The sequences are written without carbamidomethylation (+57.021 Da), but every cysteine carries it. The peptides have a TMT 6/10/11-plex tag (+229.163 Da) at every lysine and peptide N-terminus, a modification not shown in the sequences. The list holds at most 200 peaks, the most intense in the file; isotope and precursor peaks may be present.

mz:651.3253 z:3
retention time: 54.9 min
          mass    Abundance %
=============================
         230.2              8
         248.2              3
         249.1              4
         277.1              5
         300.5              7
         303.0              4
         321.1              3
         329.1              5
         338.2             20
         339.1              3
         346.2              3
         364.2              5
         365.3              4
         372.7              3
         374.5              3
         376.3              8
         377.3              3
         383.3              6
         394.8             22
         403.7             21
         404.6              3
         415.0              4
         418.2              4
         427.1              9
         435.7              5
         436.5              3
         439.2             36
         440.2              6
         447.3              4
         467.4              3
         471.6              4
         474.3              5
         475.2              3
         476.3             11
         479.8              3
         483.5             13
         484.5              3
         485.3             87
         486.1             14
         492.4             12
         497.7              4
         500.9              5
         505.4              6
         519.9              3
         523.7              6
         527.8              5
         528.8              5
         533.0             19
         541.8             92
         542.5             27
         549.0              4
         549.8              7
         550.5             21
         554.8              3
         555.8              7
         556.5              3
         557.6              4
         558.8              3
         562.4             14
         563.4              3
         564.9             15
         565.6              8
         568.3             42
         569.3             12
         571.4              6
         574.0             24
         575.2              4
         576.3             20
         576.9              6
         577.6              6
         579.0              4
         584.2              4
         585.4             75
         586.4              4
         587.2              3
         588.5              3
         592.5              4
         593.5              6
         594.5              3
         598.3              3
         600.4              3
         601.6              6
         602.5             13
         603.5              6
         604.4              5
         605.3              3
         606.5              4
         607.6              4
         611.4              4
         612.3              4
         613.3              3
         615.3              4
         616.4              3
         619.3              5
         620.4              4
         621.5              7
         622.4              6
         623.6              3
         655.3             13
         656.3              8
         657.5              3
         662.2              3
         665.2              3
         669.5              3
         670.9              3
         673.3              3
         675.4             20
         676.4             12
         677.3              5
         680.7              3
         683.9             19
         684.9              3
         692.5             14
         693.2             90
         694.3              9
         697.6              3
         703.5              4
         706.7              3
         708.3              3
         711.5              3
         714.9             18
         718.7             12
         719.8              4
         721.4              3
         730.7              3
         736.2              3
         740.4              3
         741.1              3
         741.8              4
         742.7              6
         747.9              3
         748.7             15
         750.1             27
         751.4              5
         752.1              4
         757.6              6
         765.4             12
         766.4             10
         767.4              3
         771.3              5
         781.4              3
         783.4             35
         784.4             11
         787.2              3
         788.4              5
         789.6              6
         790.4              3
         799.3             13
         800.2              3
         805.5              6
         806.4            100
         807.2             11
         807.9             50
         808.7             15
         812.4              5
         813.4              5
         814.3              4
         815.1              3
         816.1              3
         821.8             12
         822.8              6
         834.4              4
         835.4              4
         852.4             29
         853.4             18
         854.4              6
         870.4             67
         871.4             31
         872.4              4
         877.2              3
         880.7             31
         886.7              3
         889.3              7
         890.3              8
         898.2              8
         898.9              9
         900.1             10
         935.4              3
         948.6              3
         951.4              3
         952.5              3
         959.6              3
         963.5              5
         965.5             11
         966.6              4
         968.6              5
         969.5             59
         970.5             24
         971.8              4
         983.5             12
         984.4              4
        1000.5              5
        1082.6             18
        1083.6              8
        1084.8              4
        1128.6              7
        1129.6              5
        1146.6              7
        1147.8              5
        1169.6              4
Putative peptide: MGSSTIYLSQSETYR
Match confidence: 99%
Mods: only the fixed ones; Elemental formula: C81[13C]4H135N20[15N]O29S; Theoretical neutral mass: 1950.9560 Da; Precursor error: -1.0 ppm; Explained intensity: 55%; Observed mass: 1950.954 Da
Fragment annotation:
m/z 338.2: y2
m/z 439.2: y3
m/z 568.3: y4
m/z 655.3: y5
m/z 783.4: y6
m/z 870.4: y7
m/z 983.5: y8
m/z 492.4: y8++
m/z 1146.6: y9
m/z 574.0: y9++
m/z 806.4: b6
m/z 969.5: b7
m/z 485.3: b7++
m/z 1082.6: b8
m/z 541.8: b8++
m/z 1169.6: b9
m/z 585.4: b9++
m/z 807.9: b13++
m/z 765.4: y6-H2O
m/z 852.4: y7-H2O
m/z 675.4: b5-H2O
m/z 476.3: b7-H2O++
m/z 533.0: b8-H2O++
m/z 576.3: b9-H2O++
m/z 683.9: b11-H2O++
m/z 880.7: b14-H2O++
m/z 693.2: b11++ or b5
m/z 440.2: y3 iso1
m/z 569.3: y4 iso1
m/z 784.4: y6 iso1
m/z 807.2: b6 iso1
m/z 853.4: y7-H2O iso1
m/z 871.4: y7 iso1
m/z 970.5: b7 iso1
m/z 984.4: y8 iso1
m/z 1083.6: b8 iso1
m/z 1147.8: y9 iso1

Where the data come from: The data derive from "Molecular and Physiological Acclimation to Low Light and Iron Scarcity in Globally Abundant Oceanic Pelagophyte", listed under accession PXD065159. Source organism: Pelagomonas calceolata. Digested with trypsin. Instrument: LTQ Orbitrap Velos (fragmentation by CID). Fragment tolerance: 0.5 m/z.